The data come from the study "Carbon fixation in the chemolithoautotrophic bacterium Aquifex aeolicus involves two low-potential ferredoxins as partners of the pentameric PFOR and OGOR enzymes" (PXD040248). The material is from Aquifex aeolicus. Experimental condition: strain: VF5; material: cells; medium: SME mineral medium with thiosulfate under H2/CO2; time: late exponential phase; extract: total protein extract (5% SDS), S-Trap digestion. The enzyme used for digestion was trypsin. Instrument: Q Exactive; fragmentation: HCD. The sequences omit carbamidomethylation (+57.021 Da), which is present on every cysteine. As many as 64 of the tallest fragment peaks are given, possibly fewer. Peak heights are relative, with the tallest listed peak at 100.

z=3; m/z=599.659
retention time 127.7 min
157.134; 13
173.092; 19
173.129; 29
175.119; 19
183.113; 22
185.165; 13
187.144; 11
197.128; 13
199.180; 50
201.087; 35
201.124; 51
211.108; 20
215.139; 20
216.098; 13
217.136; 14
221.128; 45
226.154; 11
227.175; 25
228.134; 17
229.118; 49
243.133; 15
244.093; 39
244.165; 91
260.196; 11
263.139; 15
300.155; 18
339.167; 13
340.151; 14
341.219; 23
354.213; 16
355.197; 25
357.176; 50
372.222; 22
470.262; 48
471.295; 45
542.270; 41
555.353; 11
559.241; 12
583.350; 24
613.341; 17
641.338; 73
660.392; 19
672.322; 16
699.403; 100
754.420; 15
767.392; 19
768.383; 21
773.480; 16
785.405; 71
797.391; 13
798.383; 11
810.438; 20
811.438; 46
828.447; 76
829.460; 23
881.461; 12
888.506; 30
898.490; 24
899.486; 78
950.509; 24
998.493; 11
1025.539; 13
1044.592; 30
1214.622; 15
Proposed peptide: IINELSDIAEVEVQPK
Conf.: firm, 99%
PTMs: none | Calculated mass: 1795.9567 Da | Bonds covered: 11 of 15 | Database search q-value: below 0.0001 | Protein match: Translation initiation factor IF-3 (infC, O67653) | Organism: Aquifex aeolicus | Observed mass: 1795.955 Da | Residues the ladder does not order: S6-D7, V11-E12, P15-K16
Identified fragments: 173.09: int. AE-CO | 173.13: int. LS-CO | 183.11: int. LS-H2O | 199.18: a2 | 201.09: int. AE | 201.12: int. LS | 215.14: int. EL-CO | 216.10: int. NE-CO | 226.15: y2-H2O | 227.18: b2 | 228.13: int. IN | 229.12: int. DI | 243.13: int. EL | 244.09: int. NE | 244.17: y2 | 300.16: int. DIA | 339.17: int. INE-H2O | 341.22: b3 | 354.21: y3-H2O | 355.20: y3-NH3 | 357.18: int. INE | 372.22: y3 | 470.26: b4 | 471.30: y4 | 555.35: a5 | 583.35: b5 | 699.40: y6 | 767.39: b7-H2O | 768.38: b7-NH3 | 785.41: b7 | 810.44: y7-H2O | 828.45: y7 | 881.46: b8-NH3 | 898.49: b8 | 899.49: y8 | 1214.62: y11